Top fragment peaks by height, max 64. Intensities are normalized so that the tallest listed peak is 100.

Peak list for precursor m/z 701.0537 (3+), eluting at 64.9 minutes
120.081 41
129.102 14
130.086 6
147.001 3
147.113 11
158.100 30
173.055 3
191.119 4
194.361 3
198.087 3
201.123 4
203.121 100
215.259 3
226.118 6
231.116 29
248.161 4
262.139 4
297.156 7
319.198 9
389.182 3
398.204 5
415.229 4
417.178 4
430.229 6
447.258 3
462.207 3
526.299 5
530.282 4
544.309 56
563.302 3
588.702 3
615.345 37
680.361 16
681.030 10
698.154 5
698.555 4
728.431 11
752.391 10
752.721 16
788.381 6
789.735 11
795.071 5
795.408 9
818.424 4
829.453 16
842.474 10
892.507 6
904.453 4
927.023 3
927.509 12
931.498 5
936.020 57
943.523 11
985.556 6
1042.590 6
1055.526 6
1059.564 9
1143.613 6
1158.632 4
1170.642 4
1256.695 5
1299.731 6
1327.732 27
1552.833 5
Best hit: MVSGSTRVIQVTNIAPQATK (confident)
Theoretical neutral mass: 2100.1361 Da; Error: +1.5 ppm; Matched intensity: 62%; Backbone bonds with an ion: 16 of 19; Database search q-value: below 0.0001; Protein's organism: Trichoplusia ni; Observed mass: 2100.139 Da
Identified fragments: y1 = 147.113 | y2 = 248.161 | y3 = 319.198 | y4 = 447.258 | y5 = 544.309 | y6 = 615.345 | y7 = 728.431 | y8 = 842.474 | y9 = 943.523 | y10 = 1042.590 | y11 = 1170.642 | y17 2+ = 892.507 | y18 2+ = 936.020 | y19 2+ = 985.556 | b2 = 231.116 | b5 = 462.207 | b8 = 818.424 | b9 = 931.498 | b10 = 1059.564 | b10 2+ = 530.282 | b11 = 1158.632 | b18 2+ = 927.509 | y1-H2O = 129.102 | y1-NH3 = 130.086 | y4-NH3 = 430.229 | y5-H2O = 526.299 | y18-H2O 2+ = 927.023 | a2 = 203.121 | int. VT = 201.123 | int. PQ = 226.118 | int. APQ = 297.156 | int. PQAT = 398.204

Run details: Sampled organism(s): Trichoplusia ni. Sample details: strain: High Five cells; material: purified recombinant human UBR4/KCMF1/CALM1 complex with copurified insect proteins; extract: HisTrap affinity and size-exclusion purification. The sample was digested using trypsin. Instrument used: Orbitrap Exploris 480. Fragmentation used: HCD.